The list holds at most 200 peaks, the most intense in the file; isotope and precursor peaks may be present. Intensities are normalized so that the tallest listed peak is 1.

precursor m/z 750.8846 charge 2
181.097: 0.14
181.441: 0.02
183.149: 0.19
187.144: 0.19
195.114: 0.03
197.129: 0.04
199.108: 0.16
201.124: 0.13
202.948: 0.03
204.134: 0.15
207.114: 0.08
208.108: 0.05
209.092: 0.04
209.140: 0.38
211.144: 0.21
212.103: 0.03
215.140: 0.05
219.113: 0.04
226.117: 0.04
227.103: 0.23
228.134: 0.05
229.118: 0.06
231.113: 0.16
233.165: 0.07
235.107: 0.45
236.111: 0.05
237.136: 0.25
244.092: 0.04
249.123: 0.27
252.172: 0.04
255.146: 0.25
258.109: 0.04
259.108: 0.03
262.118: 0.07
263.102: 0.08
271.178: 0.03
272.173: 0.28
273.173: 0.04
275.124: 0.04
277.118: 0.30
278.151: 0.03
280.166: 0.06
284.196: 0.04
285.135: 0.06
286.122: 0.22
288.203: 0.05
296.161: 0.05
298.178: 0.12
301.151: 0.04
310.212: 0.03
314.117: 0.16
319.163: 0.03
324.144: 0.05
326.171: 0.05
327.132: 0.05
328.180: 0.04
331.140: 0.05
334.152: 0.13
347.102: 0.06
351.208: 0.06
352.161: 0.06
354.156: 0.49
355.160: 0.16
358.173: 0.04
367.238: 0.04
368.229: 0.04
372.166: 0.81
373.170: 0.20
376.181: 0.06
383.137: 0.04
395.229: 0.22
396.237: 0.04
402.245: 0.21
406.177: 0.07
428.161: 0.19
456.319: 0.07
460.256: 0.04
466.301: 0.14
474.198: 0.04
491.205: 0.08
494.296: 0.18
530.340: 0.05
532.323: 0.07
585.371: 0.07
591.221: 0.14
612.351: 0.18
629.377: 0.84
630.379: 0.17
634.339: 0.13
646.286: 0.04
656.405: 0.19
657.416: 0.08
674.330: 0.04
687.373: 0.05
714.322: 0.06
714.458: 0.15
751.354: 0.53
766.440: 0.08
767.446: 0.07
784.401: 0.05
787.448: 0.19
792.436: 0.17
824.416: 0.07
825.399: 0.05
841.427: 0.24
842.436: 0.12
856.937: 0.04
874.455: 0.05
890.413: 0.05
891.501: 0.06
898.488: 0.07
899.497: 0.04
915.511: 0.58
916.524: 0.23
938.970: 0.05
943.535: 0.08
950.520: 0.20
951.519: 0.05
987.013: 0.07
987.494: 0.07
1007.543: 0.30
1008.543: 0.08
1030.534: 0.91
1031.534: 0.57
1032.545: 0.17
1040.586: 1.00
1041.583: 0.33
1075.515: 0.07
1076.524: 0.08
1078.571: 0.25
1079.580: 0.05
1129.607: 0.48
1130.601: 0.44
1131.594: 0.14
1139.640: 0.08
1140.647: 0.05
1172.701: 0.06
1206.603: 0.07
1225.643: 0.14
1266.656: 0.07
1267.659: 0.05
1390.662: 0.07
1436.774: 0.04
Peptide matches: {"SFHVDQMASLLPR": 0.99}
Modified residues: none
Share of listed intensity explained: 34%
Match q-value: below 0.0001
Order not fixed by the main ion series: S1-F2, S9-L11, P12-R13
Peak assignments:
a2: 207.114
b2: 235.107
b2 iso1: 236.111
y2-NH3: 255.146
y2: 272.173
internal-QMA: 331.140
internal-HVD: 352.161
b3-H2O: 354.156
b3-H2O iso1: 355.160
y3-NH3: 368.229
b3: 372.166
b3 iso1: 373.170
internal-VDQM: 474.198
y5: 585.371
y6: 656.405
b6: 714.322
y7: 787.448
y8-NH3: 898.488
y8-NH3 iso1: 899.497
y8: 915.511
y9: 1030.534
y9 iso1: 1031.534
y9 iso2: 1032.545
y10: 1129.607
y10 iso1: 1130.601
y10 iso2: 1131.594
y11: 1266.656
y11 iso1: 1267.659

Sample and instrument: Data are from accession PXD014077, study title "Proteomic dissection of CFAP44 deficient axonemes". This sample is of Leishmania mexicana MHOM/GT/2001/U1103 origin. Sample conditions: strain: MHOM/GT/2001/U1103 Cas9 T7; material: flagellar skeletons (axonemes) of promastigotes; genotype: parental (Cas9 T7); extract: detergent- and salt-insoluble flagellar skeleton fraction. Protein digestion was performed with trypsin. The mass spectrometer used was Q Exactive, with HCD as the fragmentation method.